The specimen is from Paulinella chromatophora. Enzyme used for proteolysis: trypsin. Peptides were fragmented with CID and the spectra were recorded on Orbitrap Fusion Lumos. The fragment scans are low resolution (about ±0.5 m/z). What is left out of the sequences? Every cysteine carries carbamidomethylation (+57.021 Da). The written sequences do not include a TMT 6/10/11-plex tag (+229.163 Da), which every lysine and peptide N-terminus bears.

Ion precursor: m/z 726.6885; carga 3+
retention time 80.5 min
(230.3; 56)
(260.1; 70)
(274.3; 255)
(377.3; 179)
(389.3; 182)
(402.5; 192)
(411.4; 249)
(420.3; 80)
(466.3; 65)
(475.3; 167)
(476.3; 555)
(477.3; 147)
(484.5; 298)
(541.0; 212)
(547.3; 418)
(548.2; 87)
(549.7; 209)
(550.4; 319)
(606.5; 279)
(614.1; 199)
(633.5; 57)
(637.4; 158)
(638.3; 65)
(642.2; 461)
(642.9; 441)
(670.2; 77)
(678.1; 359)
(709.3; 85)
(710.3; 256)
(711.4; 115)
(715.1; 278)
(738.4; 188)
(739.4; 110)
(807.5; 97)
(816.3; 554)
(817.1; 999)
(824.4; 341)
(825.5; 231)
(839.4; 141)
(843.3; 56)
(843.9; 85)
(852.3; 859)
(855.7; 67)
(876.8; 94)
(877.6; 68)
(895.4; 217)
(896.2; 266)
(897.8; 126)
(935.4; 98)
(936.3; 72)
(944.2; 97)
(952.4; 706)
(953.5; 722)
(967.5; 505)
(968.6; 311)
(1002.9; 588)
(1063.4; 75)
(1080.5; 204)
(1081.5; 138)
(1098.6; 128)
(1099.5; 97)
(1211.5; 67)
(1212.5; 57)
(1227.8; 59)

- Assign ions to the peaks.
  y3 389.3 | y4 476.3 | y5 547.3 | y6 710.3 | y7 824.4 | y9 952.4 | y10 1080.5 | y10++ 541.0 | y11 1211.5 | y11++ 606.5 | y12++ 670.2 | b1 377.3 | b3 637.4 | b4 738.4 | b5 839.4 | b5++ 420.3 | b6 967.5 | b7 1098.6 | b8++ 614.1 | b9++ 642.2 | b10++ 678.1 | b12++ 816.3 | b13++ 852.3 | b16++ 1002.9 | y9-NH3 935.4 | y10-NH3 1063.4 | b9-H2O++ 633.5 | y2 or y5++ 274.3 | y8 or b14++ 895.4 | y4 isotope 477.3 | y5 isotope 548.2 | b3 isotope 638.3 | y6 isotope 711.4 | b4 isotope 739.4 | y7 isotope 825.5 | y9-NH3 isotope 936.3 | b6 isotope 968.6 | b7 isotope 1099.5 | y11 isotope 1212.5

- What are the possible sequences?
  {"FPYTTQMQGANYASDVR": 0.99}

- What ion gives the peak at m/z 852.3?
  m/z 852.3, ion b13++, the first 13 residues (FPYTTQMQGANYA), charge 2+.

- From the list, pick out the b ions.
  b1, b3, b4, b5, b6, b7, b8, b9, b10, b12, b13 and b16.